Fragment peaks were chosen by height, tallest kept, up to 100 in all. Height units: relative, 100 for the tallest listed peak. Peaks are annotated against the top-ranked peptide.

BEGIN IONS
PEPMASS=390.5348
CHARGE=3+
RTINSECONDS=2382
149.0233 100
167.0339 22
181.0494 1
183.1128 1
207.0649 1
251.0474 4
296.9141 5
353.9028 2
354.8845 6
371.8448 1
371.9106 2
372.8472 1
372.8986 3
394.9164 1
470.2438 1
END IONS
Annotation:
m/z 470.2438: y4
Peptide call: EVAEASLSAHR - uncertain
Neutral mass: 1168.583 Da

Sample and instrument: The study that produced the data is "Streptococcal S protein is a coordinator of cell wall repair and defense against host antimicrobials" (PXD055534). Source organism: Streptococcus pneumoniae D39. The sample: strain: D39; material: cell lysate; medium: C+Y medium; time: exponential phase (OD600 0.2); extract: GFP-Trap pull-down. Proteolysis was carried out with trypsin. Instrument of acquisition: Orbitrap Exploris 480.